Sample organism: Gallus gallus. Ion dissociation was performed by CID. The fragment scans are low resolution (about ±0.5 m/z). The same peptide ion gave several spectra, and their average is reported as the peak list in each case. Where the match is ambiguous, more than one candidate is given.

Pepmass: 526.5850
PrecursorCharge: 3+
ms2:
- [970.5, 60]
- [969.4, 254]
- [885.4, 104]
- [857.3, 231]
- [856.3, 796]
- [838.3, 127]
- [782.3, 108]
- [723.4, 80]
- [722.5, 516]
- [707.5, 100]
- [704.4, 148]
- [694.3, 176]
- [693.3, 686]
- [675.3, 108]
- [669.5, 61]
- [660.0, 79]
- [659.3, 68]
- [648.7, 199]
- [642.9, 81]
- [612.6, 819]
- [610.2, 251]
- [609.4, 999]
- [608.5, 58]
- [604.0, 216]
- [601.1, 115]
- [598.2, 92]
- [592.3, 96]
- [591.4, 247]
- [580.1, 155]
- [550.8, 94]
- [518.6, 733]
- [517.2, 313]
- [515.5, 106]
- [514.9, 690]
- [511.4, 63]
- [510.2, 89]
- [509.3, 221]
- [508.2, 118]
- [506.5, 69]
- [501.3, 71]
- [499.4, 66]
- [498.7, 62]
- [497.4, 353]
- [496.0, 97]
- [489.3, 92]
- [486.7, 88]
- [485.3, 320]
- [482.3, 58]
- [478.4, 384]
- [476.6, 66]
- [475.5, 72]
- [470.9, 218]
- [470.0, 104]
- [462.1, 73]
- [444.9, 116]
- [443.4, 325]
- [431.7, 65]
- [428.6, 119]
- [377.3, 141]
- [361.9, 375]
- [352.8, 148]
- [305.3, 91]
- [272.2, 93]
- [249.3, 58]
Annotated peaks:
- y3 +TEK, 377.3
- y4 +T, 478.4
- y5 +M, 609.4
- y5++, 305.3
- y6 +L, 722.5
- y6++, 361.9
- y7 +Y, 885.4
- y7++, 443.4
- b5, 580.1
- b6 +L, 693.3
- b7 +Y, 856.3
- b7++, 428.6
- b8 +L, 969.4
- b8++, 485.3
- b9++ +M, 550.8
- b6-H2O, 675.3
- b11-H2O++, 642.9
- b6 13C, 694.3
- y6 13C, 723.4
- b7 13C, 857.3
- b8 13C, 970.5
Peptide call: YTGEELYLMTTEK
ID confidence: 99%
Modifications: none; Theoretical neutral mass: 1576.7331 Da; Share of listed intensity explained: 46%; Cleavages seen: 6 of 12; Species: Gallus gallus; Residues whose order the peaks leave open: Y1-E5, T11-K13